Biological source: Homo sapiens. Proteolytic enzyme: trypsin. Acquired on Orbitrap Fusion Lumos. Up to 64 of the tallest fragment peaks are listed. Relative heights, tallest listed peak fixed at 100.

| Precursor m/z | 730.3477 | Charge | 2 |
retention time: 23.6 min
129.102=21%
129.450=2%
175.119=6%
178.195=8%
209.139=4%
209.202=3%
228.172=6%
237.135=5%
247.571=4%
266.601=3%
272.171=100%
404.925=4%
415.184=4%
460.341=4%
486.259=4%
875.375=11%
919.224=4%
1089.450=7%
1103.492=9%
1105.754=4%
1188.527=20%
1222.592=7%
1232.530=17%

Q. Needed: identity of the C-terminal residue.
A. Arginine, R.

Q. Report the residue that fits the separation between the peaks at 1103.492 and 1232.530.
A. Gap 129.038: glutamate (E), residue mass 129.043.

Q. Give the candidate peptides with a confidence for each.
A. VKEEVEEETDPR
Reliability: almost certain

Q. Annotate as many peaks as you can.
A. 175.119 -> y1, 228.172 -> b2, 272.171 -> y2, 486.259 -> b4, 875.375 -> y7, 1103.492 -> y9, 1188.527 -> b10, 1232.530 -> y10